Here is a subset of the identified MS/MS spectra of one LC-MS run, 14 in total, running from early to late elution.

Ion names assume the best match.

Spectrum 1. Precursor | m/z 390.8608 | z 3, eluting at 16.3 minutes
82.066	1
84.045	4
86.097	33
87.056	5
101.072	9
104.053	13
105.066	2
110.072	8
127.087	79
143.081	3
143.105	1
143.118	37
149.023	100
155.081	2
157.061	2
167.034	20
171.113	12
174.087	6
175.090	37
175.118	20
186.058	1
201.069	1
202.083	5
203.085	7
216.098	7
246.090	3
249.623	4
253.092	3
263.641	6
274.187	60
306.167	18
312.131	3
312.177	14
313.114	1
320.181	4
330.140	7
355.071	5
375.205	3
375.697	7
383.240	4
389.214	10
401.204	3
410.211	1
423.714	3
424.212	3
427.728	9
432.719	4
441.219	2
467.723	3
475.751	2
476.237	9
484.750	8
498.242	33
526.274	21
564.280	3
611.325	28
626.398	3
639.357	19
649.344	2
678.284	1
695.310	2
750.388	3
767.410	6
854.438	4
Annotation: y_1 +R (175.118), y_2 +V (274.187), y_3 +D (389.214), y_4 +H (526.274), y_4 2+ (263.641), y_5 +L (639.357), y_5 2+ (320.181), y_6 +Q (767.410), y_7 2+ +S (427.728), y_8 2+ +N (484.750), b_2 +AM (203.085), y_6-NH3 (750.388), y_6-H2O 2+ (375.205), y_6-NH3 2+ (375.697), y_8-NH3 2+ (476.237), a_2 (175.090), NSQ-H2O internal (312.131), NSQ internal (330.140), imm. Q-NH3 (84.045), imm. L/I (86.097), imm. N (87.056), imm. Q (101.072), imm. M (104.053), imm. H (110.072)
Best match: AMNSQLHDVR
Probability correct: 99%

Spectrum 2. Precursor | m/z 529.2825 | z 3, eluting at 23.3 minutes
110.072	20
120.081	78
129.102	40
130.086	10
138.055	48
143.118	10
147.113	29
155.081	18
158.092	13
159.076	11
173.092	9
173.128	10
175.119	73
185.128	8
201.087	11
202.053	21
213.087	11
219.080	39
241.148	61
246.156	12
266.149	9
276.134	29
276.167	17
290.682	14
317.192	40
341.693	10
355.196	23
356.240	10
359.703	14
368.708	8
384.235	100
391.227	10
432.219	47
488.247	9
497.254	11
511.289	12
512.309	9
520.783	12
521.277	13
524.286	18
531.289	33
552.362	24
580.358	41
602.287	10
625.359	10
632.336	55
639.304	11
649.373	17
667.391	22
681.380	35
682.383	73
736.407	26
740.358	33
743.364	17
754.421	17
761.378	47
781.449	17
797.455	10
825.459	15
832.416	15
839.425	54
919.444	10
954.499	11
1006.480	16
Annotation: y_1 +R (175.119), y_2 +A (246.156), y_3 +A (317.192), y_4 +D (432.219), y_5 +V (531.289), y_5 2+ (266.149), y_6 +T (632.336), y_7 +E (761.378), y_8 +A (832.416), y_9 +S (919.444), y_10 +S (1006.480), b_4 (384.235), b_5 2+ +P (241.148), b_6 +V (580.358), b_6 2+ (290.682), b_7 +S (667.391), b_8 +S (754.421), b_9 +A (825.459), b_10 +E (954.499), y_1-NH3 (158.092), y_7-H2O (743.364), b_7-H2O (649.373), b_8-H2O (736.407), b_8-H2O 2+ (368.708), a_4 (356.240), a_6 (552.362), SA internal (159.076), AE-CO internal (173.092), AE internal (201.087)
Best match: RAGVPVSSAETVDAAR
Probability correct: 99%

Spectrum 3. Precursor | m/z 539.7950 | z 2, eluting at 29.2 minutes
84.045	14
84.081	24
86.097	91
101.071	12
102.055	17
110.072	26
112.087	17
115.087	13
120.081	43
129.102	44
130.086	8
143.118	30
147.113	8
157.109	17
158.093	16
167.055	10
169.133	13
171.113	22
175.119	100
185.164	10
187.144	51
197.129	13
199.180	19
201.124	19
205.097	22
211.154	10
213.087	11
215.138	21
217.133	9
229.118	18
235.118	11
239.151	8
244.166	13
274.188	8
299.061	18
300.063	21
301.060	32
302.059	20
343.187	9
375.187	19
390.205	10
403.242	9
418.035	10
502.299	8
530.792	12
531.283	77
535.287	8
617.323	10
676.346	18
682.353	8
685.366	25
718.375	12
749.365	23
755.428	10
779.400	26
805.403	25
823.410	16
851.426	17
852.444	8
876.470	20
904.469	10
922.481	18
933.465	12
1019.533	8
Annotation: y_1 +R (175.119), y_2 +V (274.188), y_6 (676.346), y_7 +F (823.410), y_8 +V (922.481), b_3 +RVF (403.242), b_6 +PSM (718.375), b_7 +S (805.403), b_8 +V (904.469), y_1-H2O (157.109), y_1-NH3 (158.093), b_2-NH3 (239.151), precursor-H2O 2+ (530.792), precursor-NH3 2+ (531.283), imm. R-NH3 (112.087), imm. F (120.081)
Best match: RVFPSMSVR
Probability correct: 99%

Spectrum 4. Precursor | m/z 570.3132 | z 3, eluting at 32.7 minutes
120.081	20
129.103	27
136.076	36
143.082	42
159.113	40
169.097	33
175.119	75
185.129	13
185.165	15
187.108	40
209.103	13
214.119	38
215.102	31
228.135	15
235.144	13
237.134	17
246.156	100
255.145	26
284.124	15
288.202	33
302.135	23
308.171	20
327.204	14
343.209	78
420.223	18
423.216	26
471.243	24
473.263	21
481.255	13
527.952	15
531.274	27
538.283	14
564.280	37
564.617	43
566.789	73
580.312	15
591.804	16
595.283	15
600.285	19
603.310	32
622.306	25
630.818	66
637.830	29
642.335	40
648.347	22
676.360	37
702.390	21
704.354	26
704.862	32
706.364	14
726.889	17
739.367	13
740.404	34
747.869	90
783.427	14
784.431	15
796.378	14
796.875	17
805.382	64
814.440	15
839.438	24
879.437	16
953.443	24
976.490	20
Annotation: y_1 +R (175.119), y_2 +A (246.156), y_5 +LED (603.310), y_7 +HV (839.438), y_7 2+ (420.223), y_8 +H (976.490), y_9 2+ +V (538.283), y_11 2+ +HA (642.335), b_2 +AA (143.082), b_3 +A (214.119), b_4 +L (327.204), VHA internal (308.171), VHHV internal (473.263)
Best match: AAALVHAVHHVLEDAR
Probability correct: 99%

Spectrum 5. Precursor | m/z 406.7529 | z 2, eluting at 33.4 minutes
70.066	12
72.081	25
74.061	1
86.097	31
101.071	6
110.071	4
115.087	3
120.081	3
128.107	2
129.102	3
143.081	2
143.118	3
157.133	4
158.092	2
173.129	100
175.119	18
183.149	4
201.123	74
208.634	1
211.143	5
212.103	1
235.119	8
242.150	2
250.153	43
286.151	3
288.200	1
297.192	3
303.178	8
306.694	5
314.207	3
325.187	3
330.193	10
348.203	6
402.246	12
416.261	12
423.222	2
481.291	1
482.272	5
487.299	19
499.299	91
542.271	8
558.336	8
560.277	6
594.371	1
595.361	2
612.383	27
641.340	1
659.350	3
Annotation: y_1 +R (175.119), y_2 +L (288.200), y_4 +GG (402.246), y_5 +P (499.299), y_5 2+ (250.153), y_6 +L (612.383), y_6 2+ (306.694), b_2 +TV (201.123), b_3 +L (314.207), y_1-NH3 (158.092), y_5-NH3 (482.272), y_6-NH3 (595.361), a_1 (74.061), a_2 (173.129), LP-CO internal (183.149), LP internal (211.143), PGG internal (212.103), LPGG internal (325.187), imm. P (70.066), imm. V (72.081), imm. L/I (86.097)
Best match: TVLPGGLR
Probability correct: 99%
Probable co-eluting peptide: HPLPDVAALQR [z=3] - b_2 (235.119), y_2 (303.178), b_3 (348.203), y_3 (416.261), y_4 (487.299), y_5 (558.336), b_6 (659.350)

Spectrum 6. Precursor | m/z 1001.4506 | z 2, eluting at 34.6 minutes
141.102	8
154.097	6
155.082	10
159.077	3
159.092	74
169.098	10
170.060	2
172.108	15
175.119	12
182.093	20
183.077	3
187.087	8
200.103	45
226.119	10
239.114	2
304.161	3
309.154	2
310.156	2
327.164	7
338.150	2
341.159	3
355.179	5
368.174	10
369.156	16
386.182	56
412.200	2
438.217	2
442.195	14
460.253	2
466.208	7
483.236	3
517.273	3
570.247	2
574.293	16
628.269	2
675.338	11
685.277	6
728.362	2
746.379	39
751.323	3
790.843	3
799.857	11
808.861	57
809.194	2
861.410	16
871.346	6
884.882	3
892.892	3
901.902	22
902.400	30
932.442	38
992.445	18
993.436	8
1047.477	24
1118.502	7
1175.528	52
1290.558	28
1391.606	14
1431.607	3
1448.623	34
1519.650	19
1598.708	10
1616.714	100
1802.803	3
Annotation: y_1 +R (175.119), y_2 +E (304.161), y_4 +GV (460.253), y_5 +G (517.273), y_6 +G (574.293), y_7 +T (675.338), y_8 +A (746.379), y_9 +D (861.410), y_10 +A (932.442), y_11 +D (1047.477), y_12 +A (1118.502), y_13 +G (1175.528), y_14 +D (1290.558), y_15 +T (1391.606), y_16 +G (1448.623), y_17 +A (1519.650), y_18 +P (1616.714), y_18 2+ (808.861), y_19 +W (1802.803), y_19 2+ (901.902), b_2 +QA (200.103), b_3 +W (386.182), b_4 +P (483.236), y_8-H2O (728.362), y_16-NH3 (1431.607), y_17-H2O 2+ (751.323), y_18-H2O (1598.708), y_18-H2O 2+ (799.857), y_19-H2O 2+ (892.892), b_2-H2O (182.093), b_2-NH3 (183.077), b_3-H2O (368.174), b_3-NH3 (369.156), b_4-NH3 (466.208), a_2 (172.108), precursor-H2O 2+ (992.445), PA-CO internal (141.102), GT internal (159.077), PA internal (169.098), PAG internal (226.119), PAGT internal (327.164), AWP internal (355.179), WPAG internal (412.200), PAGTD internal (442.195), imm. W (159.092), y_19 2+ M+1 (902.400)
Best match: QAWPAGTDGADADATGGGVER
Probability correct: 99%

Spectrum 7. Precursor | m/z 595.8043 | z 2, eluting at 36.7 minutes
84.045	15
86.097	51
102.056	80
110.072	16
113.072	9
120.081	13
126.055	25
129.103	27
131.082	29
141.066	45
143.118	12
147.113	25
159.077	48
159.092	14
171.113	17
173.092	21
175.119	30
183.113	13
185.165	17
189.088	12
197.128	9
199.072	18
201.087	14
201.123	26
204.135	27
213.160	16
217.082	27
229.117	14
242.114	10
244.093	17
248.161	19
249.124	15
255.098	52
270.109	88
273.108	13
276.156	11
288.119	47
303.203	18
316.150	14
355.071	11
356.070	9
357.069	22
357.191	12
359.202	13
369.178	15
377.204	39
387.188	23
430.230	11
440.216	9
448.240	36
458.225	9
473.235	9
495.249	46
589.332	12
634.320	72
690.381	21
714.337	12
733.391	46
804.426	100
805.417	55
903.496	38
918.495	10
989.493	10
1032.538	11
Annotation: y_1 +K (147.113), y_2 +E (276.156), y_3 +T (377.204), y_4 +A (448.240), y_5 +W (634.320), y_6 +V (733.391), y_7 +A (804.426), y_8 +V (903.496), y_9 +E (1032.538), b_2 +AS (159.077), b_3 +E (288.119), b_4 +V (387.188), b_5 +A (458.225), y_1-H2O (129.103), y_4-H2O (430.230), b_2-H2O (141.066), b_3-H2O (270.109), b_4-H2O (369.178), b_5-H2O (440.216), a_2 (131.082), VA-CO internal (143.118), VA internal (171.113), AT internal (173.092), SE-CO internal (189.088), SE-H2O internal (199.072), EV-CO internal (201.123), SE internal (217.082), EV internal (229.117), SEV internal (316.150), AVW internal (357.191), imm. E-H2O (84.045), imm. E (102.056), imm. W (159.092)
Best match: ASEVAVWATEK
Probability correct: 99%

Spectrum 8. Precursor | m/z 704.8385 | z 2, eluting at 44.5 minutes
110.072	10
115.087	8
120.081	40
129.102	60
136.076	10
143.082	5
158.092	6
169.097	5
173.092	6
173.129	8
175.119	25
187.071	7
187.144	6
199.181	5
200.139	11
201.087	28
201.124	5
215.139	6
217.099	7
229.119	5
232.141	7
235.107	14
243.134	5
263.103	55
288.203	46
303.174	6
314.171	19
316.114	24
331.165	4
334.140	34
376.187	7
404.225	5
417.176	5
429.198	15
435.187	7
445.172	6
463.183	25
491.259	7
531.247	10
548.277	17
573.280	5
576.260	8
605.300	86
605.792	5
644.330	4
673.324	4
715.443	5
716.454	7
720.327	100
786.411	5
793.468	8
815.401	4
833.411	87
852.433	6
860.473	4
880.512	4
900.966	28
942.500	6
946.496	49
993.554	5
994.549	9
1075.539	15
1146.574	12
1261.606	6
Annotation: y_1 +R (175.119), y_2 +G (232.141), y_3 +A (303.174), y_4 +T (404.225), y_5 +S (491.259), y_6 +G (548.277), y_7 +G (605.300), y_8 +D (720.327), y_9 +L (833.411), y_10 +L (946.496), y_11 +E (1075.539), y_12 +A (1146.574), y_13 +D (1261.606), b_2 +FD (263.103), b_3 +A (334.140), b_4 +E (463.183), y_1-NH3 (158.092), y_6-NH3 (531.247), y_9-H2O (815.401), b_4-H2O (445.172), a_2 (235.107), a_4 (435.187), TA internal (173.092), DA internal (187.071), AE internal (201.087), LD-CO internal (201.124), EL-CO internal (215.139), LD internal (229.119), EL internal (243.134), AEL internal (314.171), DAE internal (316.114), DAEL internal (429.198), imm. F (120.081)
Best match: FDAELLDGGSTAGR
Probability correct: 99%

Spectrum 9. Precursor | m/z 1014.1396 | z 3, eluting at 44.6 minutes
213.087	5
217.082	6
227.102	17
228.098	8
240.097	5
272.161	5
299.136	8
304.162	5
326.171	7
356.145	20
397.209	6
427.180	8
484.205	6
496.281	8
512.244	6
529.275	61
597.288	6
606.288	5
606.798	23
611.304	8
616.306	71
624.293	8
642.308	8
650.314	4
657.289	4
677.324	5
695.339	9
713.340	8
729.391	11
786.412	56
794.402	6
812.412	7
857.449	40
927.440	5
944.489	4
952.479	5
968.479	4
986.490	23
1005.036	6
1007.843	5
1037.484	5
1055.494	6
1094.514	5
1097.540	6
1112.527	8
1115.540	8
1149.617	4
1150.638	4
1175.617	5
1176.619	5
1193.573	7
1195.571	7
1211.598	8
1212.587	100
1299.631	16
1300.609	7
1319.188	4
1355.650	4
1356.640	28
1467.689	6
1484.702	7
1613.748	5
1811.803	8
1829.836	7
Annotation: y_2 +ER (304.162), y_4 +PQ (529.275), y_5 +S (616.306), y_6 +L (729.391), y_7 +G (786.412), y_8 +A (857.449), y_9 +E (986.490), y_10 +E (1115.540), y_11 +P (1212.587), y_11 2+ (606.798), y_12 +S (1299.631), y_12 2+ (650.314), y_13 +G (1356.640), y_14 +Q (1484.702), y_15 +E (1613.748), y_17 +SE (1829.836), b_7 (642.308), b_8 +A (713.340), b_9 +V (812.412), b_10 +D (927.440), b_12 +GA (1055.494), b_13 +G (1112.527), b_14 +V (1211.598), y_4-NH3 (512.244), y_9-H2O (968.479), y_11-NH3 (1195.571), y_14-NH3 (1467.689), b_3-H2O (228.098), b_4-H2O (299.136), b_7-H2O (624.293), b_8-H2O (695.339), b_9-H2O (794.402), b_12-H2O (1037.484), b_13-H2O (1094.514), b_14-H2O (1193.573), b_20-NH3 (1811.803), PD internal (213.087), SE internal (217.082), PE internal (227.102), PDL internal (326.171), PEE internal (356.145), APDL internal (397.209), PEEA internal (427.180), PEEAG internal (484.205), PDLAV internal (496.281), PEEAGL internal (597.288), PDLAVD internal (611.304)
Best match: TGSAPDLAVDGAGVSEEQGSPEEAGLSPQER
Probability correct: 99%

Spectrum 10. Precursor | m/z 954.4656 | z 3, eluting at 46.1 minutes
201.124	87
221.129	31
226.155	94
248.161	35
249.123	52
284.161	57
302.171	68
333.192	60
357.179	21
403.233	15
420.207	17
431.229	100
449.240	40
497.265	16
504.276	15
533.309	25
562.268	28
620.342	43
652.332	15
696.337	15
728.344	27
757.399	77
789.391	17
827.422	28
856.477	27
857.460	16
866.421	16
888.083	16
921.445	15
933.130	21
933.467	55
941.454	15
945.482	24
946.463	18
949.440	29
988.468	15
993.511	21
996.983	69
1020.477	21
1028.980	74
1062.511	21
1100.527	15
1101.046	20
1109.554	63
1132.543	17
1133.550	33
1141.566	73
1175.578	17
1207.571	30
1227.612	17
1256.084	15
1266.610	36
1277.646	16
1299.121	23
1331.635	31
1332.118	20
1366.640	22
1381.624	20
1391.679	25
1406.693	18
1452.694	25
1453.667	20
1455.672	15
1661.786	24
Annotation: y_2 +WK (333.192), y_4 +SL (533.309), y_5 +S (620.342), y_6 +H (757.399), y_7 +V (856.477), y_8 +H (993.511), y_8 2+ (497.265), y_13 (1455.672), y_13 2+ (728.344), y_18 2+ (1028.980), y_20 2+ +PK (1141.566), b_2 +TV (201.124), b_3 +T (302.171), b_4 +F (449.240), b_12 (1406.693), b_14 2+ +NG (789.391), y_11-H2O (1266.610), y_12-CH4SO (1277.646), y_13-CH4SO (1391.679), y_18-CH4SO 2+ (996.983), y_18-NH3 2+ (1020.477), y_20-CH4SO 2+ (1109.554), y_20-H2O 2+ (1132.543), b_3-H2O (284.161), b_4-H2O (431.229), b_5-H2O (562.268), b_23-H2O 2+ (1256.084), precursor-CH4SO 3+ (933.130), TF-CO internal (221.129), PK internal (226.155), TF internal (249.123), precursor-CH4SO 3+ M+1 (933.467)
Best match: TVTFMPKPLFEDNGSGM[+15.9949]HVHSSLWK
Probability correct: 99%

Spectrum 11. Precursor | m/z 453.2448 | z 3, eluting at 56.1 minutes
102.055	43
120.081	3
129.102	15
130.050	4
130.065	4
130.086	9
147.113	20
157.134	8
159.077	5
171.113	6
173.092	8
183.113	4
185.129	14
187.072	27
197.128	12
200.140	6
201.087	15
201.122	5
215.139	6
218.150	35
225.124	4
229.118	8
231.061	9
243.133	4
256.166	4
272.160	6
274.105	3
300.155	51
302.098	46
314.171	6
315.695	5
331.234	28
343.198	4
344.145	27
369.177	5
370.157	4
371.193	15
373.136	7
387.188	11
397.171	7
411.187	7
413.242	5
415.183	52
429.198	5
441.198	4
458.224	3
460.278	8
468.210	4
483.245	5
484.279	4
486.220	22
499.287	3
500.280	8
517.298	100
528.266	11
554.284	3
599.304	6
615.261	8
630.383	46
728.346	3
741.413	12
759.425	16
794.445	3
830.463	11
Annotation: y_1 +K (147.113), y_2 +A (218.150), y_3 +L (331.234), y_4 +E (460.278), y_5 +G (517.298), y_6 +L (630.383), y_6 2+ (315.695), y_7 +E (759.425), y_8 +A (830.463), b_2 +ID (229.118), b_3 +D (344.145), b_4 +A (415.183), b_5 +L (528.266), b_6 +A (599.304), b_7 +E (728.346), y_1-H2O (129.102), y_1-NH3 (130.086), y_2-H2O (200.140), y_5-H2O (499.287), y_7-H2O (741.413), b_4-H2O (397.171), a_2 (201.122), a_4 (387.188), AL-CO internal (157.134), DA-CO internal (159.077), LG internal (171.113), AE-CO internal (173.092), AL internal (185.129), DA internal (187.072), AE internal (201.087), EL-CO internal (215.139), EL-H2O internal (225.124), DD internal (231.061), EL internal (243.133), ALA internal (256.166), DAL internal (300.155), DDA internal (302.098), LAE internal (314.171), DALA internal (371.193), LGEL internal (413.242), ELGE internal (429.198), imm. E (102.055)
Best match: IDDALAELGELAK
Probability correct: 99%

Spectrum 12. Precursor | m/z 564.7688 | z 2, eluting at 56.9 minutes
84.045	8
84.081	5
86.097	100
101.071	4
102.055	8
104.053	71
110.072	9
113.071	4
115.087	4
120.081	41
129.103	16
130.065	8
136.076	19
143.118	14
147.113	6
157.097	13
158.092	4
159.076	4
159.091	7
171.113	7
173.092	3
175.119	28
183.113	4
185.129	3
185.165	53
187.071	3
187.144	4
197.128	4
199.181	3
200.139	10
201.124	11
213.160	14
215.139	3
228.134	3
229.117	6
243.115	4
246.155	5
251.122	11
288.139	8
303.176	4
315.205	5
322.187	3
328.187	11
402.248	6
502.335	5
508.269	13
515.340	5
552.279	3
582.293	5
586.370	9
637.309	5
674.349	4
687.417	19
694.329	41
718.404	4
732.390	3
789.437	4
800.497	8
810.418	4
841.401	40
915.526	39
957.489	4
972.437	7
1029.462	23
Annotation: y_1 +R (175.119), y_2 +F (322.187), y_3 +W (508.269), y_4 +E (637.309), y_5 +G (694.329), y_6 +F (841.401), y_7 +M (972.437), y_8 +G (1029.462), b_2 +VG (157.097), b_3 +M (288.139), y_1-NH3 (158.092), a_2 (129.103), imm. E-H2O (84.045), imm. E (102.055), imm. M (104.053), imm. F (120.081), imm. W (159.091)
Best match: VGMFGEWFR
Probability correct: 99%

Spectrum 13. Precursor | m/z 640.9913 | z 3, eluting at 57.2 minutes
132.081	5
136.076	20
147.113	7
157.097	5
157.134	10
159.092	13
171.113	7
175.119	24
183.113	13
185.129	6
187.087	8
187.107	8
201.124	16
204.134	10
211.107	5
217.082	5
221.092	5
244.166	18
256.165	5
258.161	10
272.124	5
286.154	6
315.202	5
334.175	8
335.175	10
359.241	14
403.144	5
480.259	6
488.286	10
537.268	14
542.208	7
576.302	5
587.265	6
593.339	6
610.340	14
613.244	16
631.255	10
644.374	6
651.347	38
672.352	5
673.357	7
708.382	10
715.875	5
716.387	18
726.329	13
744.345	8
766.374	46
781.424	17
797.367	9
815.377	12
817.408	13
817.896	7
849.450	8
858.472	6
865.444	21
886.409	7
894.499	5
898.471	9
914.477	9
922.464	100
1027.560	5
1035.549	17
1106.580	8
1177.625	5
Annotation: y_1 +R (175.119), y_3 +AI (359.241), y_4 +E (488.286), y_5 +Y (651.347), y_6 +D (766.374), y_7 +V (865.444), y_8 +G (922.464), y_9 +I (1035.549), y_10 +A (1106.580), y_11 +A (1177.625), b_6 (631.255), b_7 +L (744.345), b_8 +A (815.377), b_9 +A (886.409), b_2-H2O (211.107), b_5-H2O (542.208), b_6-H2O (613.244), b_7-H2O (726.329), b_8-H2O (797.367), a_2 (201.124), GV internal (157.097), AL-CO internal (157.134), IG internal (171.113), AL internal (185.129), DT internal (217.082), ALA internal (256.165), GVD internal (272.124), DTDA internal (403.144), imm. Y (136.076)
Best match: EVDTDALAAIGVDYEAIR
Probability correct: 99%

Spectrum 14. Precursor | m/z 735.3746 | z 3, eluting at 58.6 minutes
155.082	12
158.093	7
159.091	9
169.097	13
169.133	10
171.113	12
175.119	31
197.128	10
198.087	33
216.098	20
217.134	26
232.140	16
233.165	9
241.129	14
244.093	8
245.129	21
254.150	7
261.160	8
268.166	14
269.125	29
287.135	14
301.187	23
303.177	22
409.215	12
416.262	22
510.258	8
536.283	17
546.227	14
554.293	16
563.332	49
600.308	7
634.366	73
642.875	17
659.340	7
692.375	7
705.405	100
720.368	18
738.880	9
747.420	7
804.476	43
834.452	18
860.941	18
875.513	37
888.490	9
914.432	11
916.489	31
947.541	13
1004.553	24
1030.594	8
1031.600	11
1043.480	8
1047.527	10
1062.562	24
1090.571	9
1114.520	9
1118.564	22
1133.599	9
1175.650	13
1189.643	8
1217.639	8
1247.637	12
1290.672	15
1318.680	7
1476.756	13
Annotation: y_1 +R (175.119), y_2 +G (232.140), y_3 +A (303.177), y_4 +L (416.262), y_5 +F (563.332), y_6 +A (634.366), y_7 +A (705.405), y_8 +V (804.476), y_9 +A (875.513), y_10 +E (1004.553), y_11 +E (1133.599), y_12 +N (1247.637), y_13 +A (1318.680), b_3 +GGT (216.098), b_4 +A (287.135), b_7 +PAV (554.293), y_1-NH3 (158.093), b_3-H2O (198.087), b_4-H2O (269.125), b_7-H2O (536.283), AP internal (169.097), AV internal (171.113), FL-CO internal (233.165), NE internal (244.093), FL internal (261.160), PAV internal (268.166)
Best match: GGTAPAVFNAANEEAVAAFLAGR
Probability correct: 99%

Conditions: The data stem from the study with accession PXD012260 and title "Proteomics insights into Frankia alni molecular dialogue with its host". In terms of species, the sample is from Frankia alni ACN14a. Sample details: strain: ACN14a. Digest: trypsin. Tandem mass spectra were obtained on Q Exactive.